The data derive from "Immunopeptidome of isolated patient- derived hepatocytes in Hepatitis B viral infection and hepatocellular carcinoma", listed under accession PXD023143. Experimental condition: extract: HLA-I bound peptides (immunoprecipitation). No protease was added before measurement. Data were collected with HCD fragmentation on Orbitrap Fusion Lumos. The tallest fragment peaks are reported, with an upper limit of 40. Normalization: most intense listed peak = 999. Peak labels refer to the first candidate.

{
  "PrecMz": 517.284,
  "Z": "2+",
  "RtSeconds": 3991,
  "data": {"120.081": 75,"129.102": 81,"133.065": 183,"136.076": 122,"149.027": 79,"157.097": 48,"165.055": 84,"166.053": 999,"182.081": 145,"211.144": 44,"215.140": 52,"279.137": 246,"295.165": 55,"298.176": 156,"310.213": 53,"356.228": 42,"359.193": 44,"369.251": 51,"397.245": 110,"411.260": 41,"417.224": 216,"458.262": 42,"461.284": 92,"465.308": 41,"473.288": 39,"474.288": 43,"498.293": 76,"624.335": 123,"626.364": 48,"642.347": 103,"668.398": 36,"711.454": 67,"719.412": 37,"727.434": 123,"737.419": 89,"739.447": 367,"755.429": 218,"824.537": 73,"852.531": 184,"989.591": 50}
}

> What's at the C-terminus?
Methionine, M.

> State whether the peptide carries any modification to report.
Yes. Modification entry: oxidation on M10.

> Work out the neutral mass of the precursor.
That works out to 1032.553 Da: (m/z − 1.00728) × 2.

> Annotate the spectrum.
a2 at 157.097, y1 at 166.053, internal PI at 211.144, y2-CH4SO at 215.140, y2 at 279.137, b3 at 298.176, internal PIV at 310.213, internal TSGL at 359.193, a4 at 369.251, b4 at 397.245, internal PIVT at 411.260, b5 at 498.293, b7-H2O at 624.335, b7 at 642.347, a8 at 727.434, b8-H2O at 737.419, b8 at 755.429

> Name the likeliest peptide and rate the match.
SPIVTSGLIM[Oxidation] (99%)

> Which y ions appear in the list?
y1 and y2.

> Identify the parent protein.
Protein transport protein Sec61 subunit alpha isoform 2 (SEC61A2, Q9H9S3), residues 82 to 91; it is shared, with other genes numbering 1.